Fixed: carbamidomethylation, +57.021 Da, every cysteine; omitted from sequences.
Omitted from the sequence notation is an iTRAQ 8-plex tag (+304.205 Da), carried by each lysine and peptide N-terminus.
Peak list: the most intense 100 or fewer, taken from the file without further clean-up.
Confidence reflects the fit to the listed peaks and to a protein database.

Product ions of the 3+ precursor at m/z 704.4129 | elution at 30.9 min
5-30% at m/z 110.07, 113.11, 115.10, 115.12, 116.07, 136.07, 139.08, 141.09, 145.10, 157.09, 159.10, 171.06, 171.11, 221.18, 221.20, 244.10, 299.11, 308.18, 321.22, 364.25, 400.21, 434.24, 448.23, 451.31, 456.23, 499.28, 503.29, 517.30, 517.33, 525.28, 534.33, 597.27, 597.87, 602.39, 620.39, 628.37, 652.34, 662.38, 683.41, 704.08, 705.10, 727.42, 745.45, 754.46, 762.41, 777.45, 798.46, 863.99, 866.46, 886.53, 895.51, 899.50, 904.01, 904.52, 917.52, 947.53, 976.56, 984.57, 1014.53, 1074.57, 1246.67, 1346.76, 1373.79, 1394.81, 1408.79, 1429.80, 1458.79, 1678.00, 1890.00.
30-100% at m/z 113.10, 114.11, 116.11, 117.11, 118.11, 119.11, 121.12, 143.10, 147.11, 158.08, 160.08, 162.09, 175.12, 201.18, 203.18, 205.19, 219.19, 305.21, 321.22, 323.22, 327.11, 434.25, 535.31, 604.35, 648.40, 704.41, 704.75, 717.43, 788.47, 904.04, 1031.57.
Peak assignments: reporter ion at 114.11; reporter ion at 118.11; reporter ion at 119.11; reporter ion at 117.11; reporter ion at 113.10; reporter ion at 116.11; y9 at 1031.57; y7 at 788.47; reporter ion at 121.12; b1 at 434.25; b2 at 535.31; b3 at 648.40; y5 at 604.35; y6 at 717.43; y8-18 at 899.50; y8 at 917.52; reporter ion at 115.10; y4 at 517.30; b7 at 1394.81; b11-17^2 at 904.01; b6^2 at 662.38; y12 at 1678.00; reporter ion at 113.11; b8-18^2 at 745.45; reporter ion at 115.12; y9-17 at 1014.53; b5^2 at 597.87; a3 at 620.39; b8^2 at 754.46
Suggested sequence: ETLKNEALSTQLR
Chance of being right: 0.99
Theoretical neutral mass: 2110.2207 Da; Backbone bonds with an ion: 9 of 12; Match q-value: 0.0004; Source protein: Glutamine--tRNA ligase (Qars1, Q8BML9); Residues: 22-34; Protein's organism: Mus musculus; Neutral mass: 2110.217 Da; Residues the ladder does not order: T10-R13

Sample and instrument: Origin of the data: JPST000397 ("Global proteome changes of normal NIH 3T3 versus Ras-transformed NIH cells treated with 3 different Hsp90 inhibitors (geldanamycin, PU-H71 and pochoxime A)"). Sample from Mus musculus. Experimental condition: material: cultured fibroblast cells; time: 24 h treatment; medium: DMEM with 10% fetal bovine serum; mixed in run: normal NIH-3T3 and Ras-transformed NIH-3T3 cells treated with vehicle (DMSO), geldanamycin, PU-H71 or pochoxime A. Protein cleavage by trypsin. Source instrument: TripleTOF 5600.